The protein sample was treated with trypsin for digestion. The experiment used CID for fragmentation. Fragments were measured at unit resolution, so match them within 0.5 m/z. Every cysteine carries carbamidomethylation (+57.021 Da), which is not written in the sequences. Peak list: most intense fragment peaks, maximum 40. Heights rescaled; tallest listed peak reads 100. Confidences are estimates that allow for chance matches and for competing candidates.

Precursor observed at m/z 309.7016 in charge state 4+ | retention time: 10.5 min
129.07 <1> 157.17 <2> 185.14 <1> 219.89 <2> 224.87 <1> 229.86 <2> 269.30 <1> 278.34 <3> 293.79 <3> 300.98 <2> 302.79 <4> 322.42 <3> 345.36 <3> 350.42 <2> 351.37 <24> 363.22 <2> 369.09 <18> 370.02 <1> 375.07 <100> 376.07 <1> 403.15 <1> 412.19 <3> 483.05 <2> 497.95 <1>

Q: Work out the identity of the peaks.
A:
293.79: y5 2+
483.05: y8 2+
322.42: y8 3+
351.37: y9 3+
375.07: y10 3+
369.09: y10-H2O 3+

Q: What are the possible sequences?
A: LASHKLPIKTK - almost certain

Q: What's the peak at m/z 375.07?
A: m/z 375.07 is assigned as y10 3+, that is, the last 10 residues (ASHKLPIKTK), charge 3+.

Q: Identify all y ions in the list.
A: y5, y8, y9 and y10.

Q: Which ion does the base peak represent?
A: At m/z 375.07 the ion is y10 3+, which denotes the last 10 residues (ASHKLPIKTK), charge 3+.